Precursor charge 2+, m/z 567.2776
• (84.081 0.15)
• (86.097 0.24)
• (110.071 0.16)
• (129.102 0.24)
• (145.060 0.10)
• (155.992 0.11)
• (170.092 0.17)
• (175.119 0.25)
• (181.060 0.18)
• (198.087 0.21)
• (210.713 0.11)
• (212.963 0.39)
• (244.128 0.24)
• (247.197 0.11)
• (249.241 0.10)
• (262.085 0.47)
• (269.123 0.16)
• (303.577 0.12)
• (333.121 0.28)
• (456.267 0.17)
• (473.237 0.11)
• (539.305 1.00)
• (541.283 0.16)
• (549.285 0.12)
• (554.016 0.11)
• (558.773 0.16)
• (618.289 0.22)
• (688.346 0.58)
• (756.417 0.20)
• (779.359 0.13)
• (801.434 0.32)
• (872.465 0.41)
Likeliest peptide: NM[+15.9949]ALFTHQR
Assignment confidence: high, 99%
Modified residues: oxidation on M2; Theoretical neutral mass: 1132.5448 Da; Error: -3.6 ppm; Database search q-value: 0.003; Taxon: Bos taurus; Observed mass: 1132.541 Da; Stretches of unproven order: N1-M2, T6-Q8
Fragment ions: y1 = 175.119, y4 = 541.283, y5 = 688.346, y6 = 801.434, y7 = 872.465, b2 = 262.085, b3 = 333.121, b2-CH4SO = 198.087, b3-CH4SO = 269.123, immonium L/I = 86.097, immonium H = 110.071

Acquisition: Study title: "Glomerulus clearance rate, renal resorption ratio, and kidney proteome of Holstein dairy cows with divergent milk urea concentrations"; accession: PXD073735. The material is from Bos taurus. Sample conditions: strain: German Holstein; material: kidney cortex and medulla; medium: total mixed ration, 15% crude protein. Protease: trypsin. Instrument: Q Exactive HF.